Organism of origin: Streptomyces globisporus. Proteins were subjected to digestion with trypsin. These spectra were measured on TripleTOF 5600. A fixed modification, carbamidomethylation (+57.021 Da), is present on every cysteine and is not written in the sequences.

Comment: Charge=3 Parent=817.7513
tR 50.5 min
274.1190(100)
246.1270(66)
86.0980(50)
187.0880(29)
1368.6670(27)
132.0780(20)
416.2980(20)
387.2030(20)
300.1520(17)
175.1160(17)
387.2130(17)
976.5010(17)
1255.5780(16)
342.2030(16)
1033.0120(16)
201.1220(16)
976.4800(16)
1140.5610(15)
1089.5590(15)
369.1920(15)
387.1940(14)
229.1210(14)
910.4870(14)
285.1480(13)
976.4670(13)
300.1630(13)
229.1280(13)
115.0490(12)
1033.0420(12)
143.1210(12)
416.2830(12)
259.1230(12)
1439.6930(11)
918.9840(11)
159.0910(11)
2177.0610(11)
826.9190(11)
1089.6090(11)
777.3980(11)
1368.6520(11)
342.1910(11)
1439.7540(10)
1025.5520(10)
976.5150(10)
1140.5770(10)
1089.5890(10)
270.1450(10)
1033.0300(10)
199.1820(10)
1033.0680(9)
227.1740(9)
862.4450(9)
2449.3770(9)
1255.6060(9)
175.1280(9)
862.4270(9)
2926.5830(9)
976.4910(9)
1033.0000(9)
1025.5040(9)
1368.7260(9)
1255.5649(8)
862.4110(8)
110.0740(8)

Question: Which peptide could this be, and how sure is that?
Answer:
1) SWLLDLAVNALDDDEHLDKLR (confident, 99%)

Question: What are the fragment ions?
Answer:
  86.0980 immonium L/I
  110.0740 immonium H
  159.0910 immonium W
  175.1160 y1
  199.1820 int(LL-CO)
  227.1740 int(LL)
  246.1270 a2
  274.1190 b2
  342.2030 int(LLD)
  369.1920 b3-H2O
  387.2030 b3
  416.2980 y3
  826.9190 y14++
  862.4270 y15++
  918.9840 y16++
  976.4910 y17++
  1025.5520 y8
  1033.0300 y18++
  1089.5590 y19++
  1140.5610 y9
  1255.5780 y10
  1368.6670 y11
  1439.6930 y12

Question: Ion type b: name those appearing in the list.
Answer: b2 and b3.

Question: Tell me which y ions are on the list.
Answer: y1, y3, y8, y9, y10, y11, y12, y14, y15, y16, y17, y18 and y19.

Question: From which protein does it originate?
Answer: 6-phosphogluconate dehydrogenase, decarboxylating (EC) (gnd, A0A2U8NPC5), residues 209 to 229.

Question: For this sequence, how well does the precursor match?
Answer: Against the calculated m/z of 817.7553, the error is -4.9 ppm.